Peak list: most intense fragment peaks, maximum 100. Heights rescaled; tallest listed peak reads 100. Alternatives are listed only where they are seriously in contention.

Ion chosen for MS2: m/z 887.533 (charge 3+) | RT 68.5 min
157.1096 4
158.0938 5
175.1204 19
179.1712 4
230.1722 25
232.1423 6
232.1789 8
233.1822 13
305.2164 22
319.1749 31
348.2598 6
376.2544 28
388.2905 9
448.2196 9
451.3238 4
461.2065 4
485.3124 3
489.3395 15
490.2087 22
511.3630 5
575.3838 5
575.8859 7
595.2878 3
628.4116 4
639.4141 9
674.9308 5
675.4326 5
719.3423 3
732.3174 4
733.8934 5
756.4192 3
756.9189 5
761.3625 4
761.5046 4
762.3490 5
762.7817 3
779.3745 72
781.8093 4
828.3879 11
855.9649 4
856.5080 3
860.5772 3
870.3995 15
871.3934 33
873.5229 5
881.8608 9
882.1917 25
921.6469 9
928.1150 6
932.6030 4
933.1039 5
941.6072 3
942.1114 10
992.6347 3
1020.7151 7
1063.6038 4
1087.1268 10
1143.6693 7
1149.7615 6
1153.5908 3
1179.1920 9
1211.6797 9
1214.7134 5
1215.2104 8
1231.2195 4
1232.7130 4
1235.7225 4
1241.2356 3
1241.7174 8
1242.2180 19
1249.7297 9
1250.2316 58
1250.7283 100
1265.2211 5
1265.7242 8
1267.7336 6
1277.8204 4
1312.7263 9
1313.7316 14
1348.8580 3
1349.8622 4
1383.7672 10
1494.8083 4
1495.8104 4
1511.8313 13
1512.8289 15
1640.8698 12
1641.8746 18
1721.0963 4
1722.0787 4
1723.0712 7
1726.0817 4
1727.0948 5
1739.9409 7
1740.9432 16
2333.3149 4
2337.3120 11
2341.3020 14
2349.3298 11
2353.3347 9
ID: (+304.21)-AIK(+304.21)VEQATK(+304.21)PSFESGR
Reliability: almost certain
Other candidates: none
Formula: C100[13C]21H201N25[15N]6O34 | Calculated monoisotopic mass: 2659.5479 Da | Bond coverage: 14 of 15 | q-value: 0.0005
Explained peaks: 779.3745 [y7], 319.1749 [y3], 376.2544 [b1], 882.1917 [prec-NH3+++ iso1], 305.2164 [intact tag], 175.1204 [y1], 1641.8746 [y12 iso1], 489.3395 [b2], 1512.8289 [y11 iso1], 1313.7316 [y9 iso1], 1511.8313 [y11], 1640.8698 [y12], 1383.7672 [y10], 881.8608 [prec-NH3+++], 639.4141 [b6++], 1211.6797 [y8], 1312.7263 [y9], 448.2196 [y4], 921.6469 [b3], 1739.9409 [y13], 1020.7151 [b4], 575.8859 [b5++ iso1], 1149.7615 [b5], 232.1423 [y2], 348.2598 [a1], 675.4326 [b7++ iso1], 762.3490 [y7-NH3], 158.0938 [y1-NH3], 933.1039 [b9-NH3++], 575.3838 [b5++], 674.9308 [b7++], 756.9189 [y11++ iso1], 461.2065 [int. PSFE], 1349.8622 [b7 iso1], 1495.8104 [y11-NH3 iso1], 932.6030 [b9-H2O++], 1277.8204 [b6], 1494.8083 [y11-NH3], 761.3625 [y7-H2O], 157.1096 [y1-H2O], 595.2878 [y5], 756.4192 [y11++], 1348.8580 [b7], 941.6072 [b9++]

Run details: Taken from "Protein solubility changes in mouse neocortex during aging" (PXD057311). Organism of origin: Mus musculus. Protein cleavage by trypsin. The mass spectrometer used was Orbitrap Exploris 480, with HCD as the fragmentation method.